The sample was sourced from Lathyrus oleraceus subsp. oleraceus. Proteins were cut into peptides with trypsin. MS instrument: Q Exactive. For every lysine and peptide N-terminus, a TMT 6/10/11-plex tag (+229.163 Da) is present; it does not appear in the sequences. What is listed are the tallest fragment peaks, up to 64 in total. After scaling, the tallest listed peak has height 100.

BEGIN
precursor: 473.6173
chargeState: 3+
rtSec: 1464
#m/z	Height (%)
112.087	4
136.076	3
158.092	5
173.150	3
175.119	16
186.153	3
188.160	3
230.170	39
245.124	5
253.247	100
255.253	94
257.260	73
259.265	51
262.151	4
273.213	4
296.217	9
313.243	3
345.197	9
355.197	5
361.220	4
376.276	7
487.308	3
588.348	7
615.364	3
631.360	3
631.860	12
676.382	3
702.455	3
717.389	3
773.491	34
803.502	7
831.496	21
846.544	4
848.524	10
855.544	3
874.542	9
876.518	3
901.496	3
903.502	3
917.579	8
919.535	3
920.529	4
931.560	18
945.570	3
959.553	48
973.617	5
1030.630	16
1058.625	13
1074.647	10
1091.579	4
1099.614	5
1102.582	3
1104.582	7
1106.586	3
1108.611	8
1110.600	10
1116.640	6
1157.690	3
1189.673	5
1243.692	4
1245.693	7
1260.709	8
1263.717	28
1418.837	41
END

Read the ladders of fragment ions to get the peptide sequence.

A precursor at m/z 473.6173 with charge 3+ means a neutral mass of 1417.830 Da.

With water plus a proton (19.018) as the starting point, the y ladder from the C-terminus reads:
y1 175.119: +156.101 = R
y2 262.151: +87.032 = S
y3 361.220: +99.069 = V
y5 588.348: +227.128 = a gap (could be A + R, or L/I + N, or Q + V, in either order)
y6 717.389: +129.041 = E
y7 1074.647: +357.258 = K(+229.16)
Gap between the last y ion and the whole peptide (MH+): 344.19 = D with the terminal +229.16

b series read N-terminus first; origin at a proton (1.007):
b1 345.197: +344.190 = D with the terminal +229.16
b2 702.455: +357.258 = K(+229.16)
b3 831.496: +129.041 = E
b4 959.553: +128.057 = Q
b5 1058.625: +99.072 = V
b6 1157.690: +99.065 = V
From the last b ion to the whole peptide (MH+, less water): 243.14 = a gap (could be R + S, in either order)

matched_peptide = DKEQVVSR; calculated_mass = 1417.829 Da.

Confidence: firm
Fragment ions:
112.087: R-NH3 immonium
158.092: y1-NH3
175.119: y1
230.170: whole tag
245.124: y2-NH3
262.151: y2
345.197: b1
361.220: y3
588.348: y5
702.455: b2
717.389: y6
803.502: a3
831.496: b3
931.560: a4
959.553: b4
1030.630: a5
1058.625: b5
1074.647: y7
1157.690: b6
1418.837: p